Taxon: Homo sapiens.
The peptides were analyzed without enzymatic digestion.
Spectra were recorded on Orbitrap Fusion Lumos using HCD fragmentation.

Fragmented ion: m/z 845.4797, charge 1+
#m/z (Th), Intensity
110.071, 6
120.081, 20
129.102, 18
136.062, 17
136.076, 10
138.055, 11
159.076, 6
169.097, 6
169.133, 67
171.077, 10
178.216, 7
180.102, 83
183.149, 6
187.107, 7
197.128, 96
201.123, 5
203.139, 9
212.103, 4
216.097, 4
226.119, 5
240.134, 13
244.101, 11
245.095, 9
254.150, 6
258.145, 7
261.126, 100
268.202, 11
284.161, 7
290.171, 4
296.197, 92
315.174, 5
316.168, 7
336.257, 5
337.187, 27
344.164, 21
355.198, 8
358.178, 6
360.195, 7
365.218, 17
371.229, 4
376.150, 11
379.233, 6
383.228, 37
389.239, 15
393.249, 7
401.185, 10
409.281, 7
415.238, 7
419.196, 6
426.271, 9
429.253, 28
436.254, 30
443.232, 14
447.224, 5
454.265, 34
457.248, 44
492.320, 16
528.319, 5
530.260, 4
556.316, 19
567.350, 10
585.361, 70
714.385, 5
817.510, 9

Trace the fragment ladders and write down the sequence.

The precursor at m/z 845.4797 with charge 1+ has a neutral mass of 844.472 Da.

Take water plus a proton (19.018) as the start and read the y series from the C-terminus:
y2 203.139: +184.121 = tentatively A + L/I, order unknown
y3 290.171: +87.032 = S
y4 389.239: +99.068 = V
y6 585.361: +196.122 = tentatively P + V, order unknown
The gap from the last y ion to the whole peptide (MH+) is 260.12, which corresponds to tentatively L/I + M(+15.99), or P + Y, order unknown

The b series is read from the N-terminus and starts from a proton (1.007):
b2 261.126: +260.119 = tentatively L/I + M(+15.99), or P + Y, order unknown
b3 358.178: +97.052 = P
b4 457.248: +99.070 = V
b5 556.316: +99.068 = V
b7 714.385: +158.069 = tentatively A + S, or G + T, order unknown
From the last b ion up to MH+ less water: 113.08 = L/I

Given the precursor mass, the b ion at 714.385 and the y ion at 203.139 break bonds that are 71.04 apart: A

So far the sequence reads [260.119 Da]PVVSAL, with masses in place of the unread parts. Each L may be isoleucine.

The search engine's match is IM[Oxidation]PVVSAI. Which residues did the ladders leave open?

260.119 Da is IM[Oxidation], whose residues add up to 260.119.
Peptide mass: 844.473 Da (calculated).

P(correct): 0.99
Fragment assignments:
197.128 b2-CH4SO
203.139 y2
240.134 VSA-H2O internal
258.145 VSA internal
261.126 b2
290.171 y3
296.197 PVV internal
344.164 M[Oxidation]PV internal
358.178 b3
371.229 y4-H2O
383.228 PVVS internal
389.239 y4
393.249 b4-CH4SO
429.253 a4
443.232 M[Oxidation]PVV internal
454.265 PVVSA internal
457.248 b4
492.320 b5-CH4SO
528.319 a5
556.316 b5
567.350 y6-H2O
585.361 y6
714.385 b7